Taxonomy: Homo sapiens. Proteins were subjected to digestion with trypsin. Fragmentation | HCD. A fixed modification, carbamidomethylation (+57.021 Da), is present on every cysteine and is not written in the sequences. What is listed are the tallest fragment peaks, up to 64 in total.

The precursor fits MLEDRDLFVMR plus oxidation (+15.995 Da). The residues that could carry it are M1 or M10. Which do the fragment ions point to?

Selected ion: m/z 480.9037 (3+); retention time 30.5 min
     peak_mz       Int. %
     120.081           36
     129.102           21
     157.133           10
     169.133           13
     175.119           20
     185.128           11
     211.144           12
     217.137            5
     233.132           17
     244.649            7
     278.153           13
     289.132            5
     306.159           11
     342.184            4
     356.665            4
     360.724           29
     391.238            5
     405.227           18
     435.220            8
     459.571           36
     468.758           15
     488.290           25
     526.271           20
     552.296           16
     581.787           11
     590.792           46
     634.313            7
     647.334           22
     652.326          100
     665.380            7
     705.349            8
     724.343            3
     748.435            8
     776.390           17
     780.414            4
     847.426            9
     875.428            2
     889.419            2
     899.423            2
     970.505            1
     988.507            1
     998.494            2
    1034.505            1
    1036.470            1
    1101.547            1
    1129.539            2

Answer: M1 (M[+15.9949]LEDRDLFVMR). The ion evidence from y8++ at 526.271, y9++ at 590.792 and y10++ at 647.334 matches a modified M1 and not a modification on M10.

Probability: 99%
Peaks accounted for: immonium F = 120.081; y1 = 175.119; a2 = 233.132; y2-NH3 = 289.132; y2 = 306.159; y3 = 405.227; precursor-CH4SO+++ = 459.571; y7++ = 468.758; y8++ = 526.271; y4 = 552.296; y9-H2O++ = 581.787; y9++ = 590.792; y10++ = 647.334; y5 = 665.380; y6 = 780.414; y8-NH3 = 1034.505; b8 = 1036.470